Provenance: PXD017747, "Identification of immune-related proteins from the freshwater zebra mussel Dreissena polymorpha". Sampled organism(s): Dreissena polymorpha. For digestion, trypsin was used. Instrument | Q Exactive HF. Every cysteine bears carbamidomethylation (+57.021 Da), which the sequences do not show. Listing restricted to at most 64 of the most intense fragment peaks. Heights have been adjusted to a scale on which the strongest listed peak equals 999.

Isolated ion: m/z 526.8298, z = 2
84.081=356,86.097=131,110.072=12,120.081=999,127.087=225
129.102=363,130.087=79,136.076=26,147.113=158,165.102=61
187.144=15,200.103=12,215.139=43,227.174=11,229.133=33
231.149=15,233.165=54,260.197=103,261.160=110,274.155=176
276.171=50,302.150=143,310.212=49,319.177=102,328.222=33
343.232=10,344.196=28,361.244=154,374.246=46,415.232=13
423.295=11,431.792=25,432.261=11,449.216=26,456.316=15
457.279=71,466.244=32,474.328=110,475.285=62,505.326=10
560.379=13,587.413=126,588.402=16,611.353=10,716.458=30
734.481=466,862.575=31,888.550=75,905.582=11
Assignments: y1+ = 147.113 | y2+ = 260.197 | y3+ = 361.244 | y4+ = 474.328 | y5+ = 587.413 | y6+ = 734.481 | y7+ = 905.582 | b2+ = 319.177 | b3+ = 466.244 | y1-H2O+ = 129.102 | y1-NH3+ = 130.087 | y3-H2O+ = 343.232 | y4-H2O+ = 456.316 | b2-NH3+ = 302.150 | b3-NH3+ = 449.216 | LT-CO internal = 187.144 | LT internal = 215.139 | LL internal = 227.174 | FL-CO internal = 233.165 | FL internal = 261.160 | LLT-H2O internal = 310.212 | LLT internal = 328.222 | FLL internal = 374.246 | K(+43.01)FL internal = 432.261 | K-NH3 immonium = 84.081 | L/I immonium = 86.097 | F immonium = 120.081
Rank 1: FK(+43.01)FLLTLK (0.65) / (+43.01)-FKFLLTLK (0.25)
The site of the modification is ambiguous.
Protein's organism: Dreissena polymorpha
Neutral mass: 1051.645 Da